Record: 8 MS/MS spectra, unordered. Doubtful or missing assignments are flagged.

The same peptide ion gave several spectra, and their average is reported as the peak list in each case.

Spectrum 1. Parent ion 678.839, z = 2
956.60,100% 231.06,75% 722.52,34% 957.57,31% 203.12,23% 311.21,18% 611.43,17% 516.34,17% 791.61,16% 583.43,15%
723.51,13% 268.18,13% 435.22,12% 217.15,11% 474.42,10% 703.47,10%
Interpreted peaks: y6 (722.52), y8 (956.60), b2 (231.06), y7-H2O (791.61), a2 (203.12), y6 iso1 (723.51), y8 iso1 (957.57)
First choice: DDGLM[Oxidation]SLSVLYK
Est. probability: 0.90

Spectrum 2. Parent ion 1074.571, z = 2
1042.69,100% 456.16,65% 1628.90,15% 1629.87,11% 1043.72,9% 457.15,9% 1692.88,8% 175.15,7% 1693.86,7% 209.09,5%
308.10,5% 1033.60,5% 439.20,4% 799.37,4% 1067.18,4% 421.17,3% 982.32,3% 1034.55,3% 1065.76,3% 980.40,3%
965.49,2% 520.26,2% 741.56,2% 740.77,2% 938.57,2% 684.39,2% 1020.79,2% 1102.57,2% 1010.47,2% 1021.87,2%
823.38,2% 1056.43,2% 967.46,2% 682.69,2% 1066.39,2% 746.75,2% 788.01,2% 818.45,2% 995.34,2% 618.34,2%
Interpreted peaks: y1 (175.15), y4 (456.16), y6 (684.39), y14(2+) (741.56), y15 (1628.90), b2 (209.09), b3 (308.10), b4 (421.17), b5 (520.26), b10 (1010.47), b16 (1692.88), y4-NH3 (439.20), y9-NH3 (965.49), parent-H2O(2+) (1065.76), y4 iso1 (457.15), y15 iso1 (1629.87), b16 iso1 (1693.86)
First choice: AHVIVM[Oxidation]GATNRPNSIDPALR
Est. probability: 0.99

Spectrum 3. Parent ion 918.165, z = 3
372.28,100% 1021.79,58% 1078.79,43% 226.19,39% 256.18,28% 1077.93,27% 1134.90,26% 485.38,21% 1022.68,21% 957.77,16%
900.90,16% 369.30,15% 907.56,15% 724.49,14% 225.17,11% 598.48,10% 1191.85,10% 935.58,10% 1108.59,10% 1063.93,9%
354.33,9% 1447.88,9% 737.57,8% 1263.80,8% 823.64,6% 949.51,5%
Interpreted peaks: y3 (372.28), y4 (485.38), y5 (598.48), y11 (1263.80), b3 (256.18), b4 (369.30), b7 (724.49), b17(2+) (900.90), b19(2+) (1021.79), b20(2+) (1077.93), b21(2+) (1134.90), y3-H2O (354.33), y8-NH3 (935.58), b18(2+) or y17-H2O(2+) (957.77)
First choice: AIAIMSHPIPNTNESHSIQIILPQK
Est. probability: 0.90

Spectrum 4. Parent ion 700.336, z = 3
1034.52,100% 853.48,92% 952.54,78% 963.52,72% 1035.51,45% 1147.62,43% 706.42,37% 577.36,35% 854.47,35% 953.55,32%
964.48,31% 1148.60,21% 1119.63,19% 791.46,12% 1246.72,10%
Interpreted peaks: y5 (577.36), y6 (706.42), y7 (853.48), y8 (952.54), b6 (791.46), b8 (963.52), b9 (1034.52), b10 (1147.62), b11 (1246.72), y10-NH3 or a10 (1119.63), y7 iso1 (854.47), y8 iso1 (953.55), b8 iso1 (964.48), b9 iso1 (1035.51), b10 iso1 (1148.60)
First choice: ERFTEQGDAIVFESEVDK
Est. probability: 0.90

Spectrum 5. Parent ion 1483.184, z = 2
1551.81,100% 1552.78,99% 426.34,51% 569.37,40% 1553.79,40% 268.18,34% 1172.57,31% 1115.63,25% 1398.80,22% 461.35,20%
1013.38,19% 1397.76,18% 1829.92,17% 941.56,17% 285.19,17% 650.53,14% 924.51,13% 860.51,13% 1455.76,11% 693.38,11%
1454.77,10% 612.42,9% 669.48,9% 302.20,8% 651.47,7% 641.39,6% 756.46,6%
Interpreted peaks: y5 (461.35), y10 (1115.63), y11 (1172.57), y13 (1397.76), y14 (1454.77), y15 (1551.81), y20(2+) (1013.38), b3 (302.20), b8 (941.56), b14(2+) (756.46), b3-NH3 (285.19), b8-NH3 (924.51), y15 iso1 (1552.78)
First choice: DVSWPLGWPVGGYPGPQGPYYC[Carbamidomethyl]AAGADK
Est. probability: 0.90

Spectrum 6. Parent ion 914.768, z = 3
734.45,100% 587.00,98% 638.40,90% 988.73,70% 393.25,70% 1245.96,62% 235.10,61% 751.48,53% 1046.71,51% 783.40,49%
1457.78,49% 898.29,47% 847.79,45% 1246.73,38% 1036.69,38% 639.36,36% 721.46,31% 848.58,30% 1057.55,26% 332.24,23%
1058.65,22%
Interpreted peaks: y13 (1457.78), y23(2+) (1245.96), b6 (638.40), b7 (751.48), b11(2+) (587.00), b2-H2O (235.10), b4-H2O (393.25), b7-NH3 (734.45), b6 iso1 (639.36)
First choice: DHASVQINIGHLDANGLYDGHFTTF
Est. probability: 0.60

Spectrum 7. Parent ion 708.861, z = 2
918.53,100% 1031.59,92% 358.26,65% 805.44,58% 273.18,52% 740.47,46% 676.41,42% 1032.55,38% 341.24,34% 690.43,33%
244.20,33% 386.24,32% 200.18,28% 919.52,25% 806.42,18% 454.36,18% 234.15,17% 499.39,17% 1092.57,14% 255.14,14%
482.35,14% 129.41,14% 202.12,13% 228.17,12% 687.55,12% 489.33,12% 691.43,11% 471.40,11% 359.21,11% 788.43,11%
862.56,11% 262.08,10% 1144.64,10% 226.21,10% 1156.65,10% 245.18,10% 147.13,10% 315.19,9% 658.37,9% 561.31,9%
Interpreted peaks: y1 (147.13), y2 (244.20), y3 (358.26), y4 (489.33), y6 (690.43), y7 (805.44), y8 (918.53), y9 (1031.59), y10 (1144.64), b3 (273.18), b4 (386.24), b5 (499.39), y2-H2O (226.21), y3-NH3 (341.24), y7-NH3 (788.43), b3-H2O (255.14), b5-NH3 (482.35), b11-NH3 (1156.65), a5 (471.40), y3 iso1 (359.21), y6 iso1 (691.43), y7 iso1 (806.42), y8 iso1 (919.52), y9 iso1 (1032.55)
First choice: ASNILLDSNMNPK
Est. probability: 0.99

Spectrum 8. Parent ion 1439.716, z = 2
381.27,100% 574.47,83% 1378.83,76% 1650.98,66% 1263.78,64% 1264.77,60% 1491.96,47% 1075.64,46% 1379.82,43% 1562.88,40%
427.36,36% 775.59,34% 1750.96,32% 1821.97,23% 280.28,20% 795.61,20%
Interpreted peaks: y5 (574.47), y10 (1075.64), y12 (1263.78), y13 (1378.83), y14 (1491.96), y15 (1562.88), y17 (1750.96), y18 (1821.97), b4 (427.36), b7-H2O (795.61), y12 iso1 (1264.77), y13 iso1 (1379.82)
First choice: EPSILLC[Carbamidomethyl]DEATSALDSTTEASILNSLK
Est. probability: 0.90

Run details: The origin of the sample is Zea mays. Fragmentation = HCD. Fragment masses are of low resolution, good to about 0.5 m/z.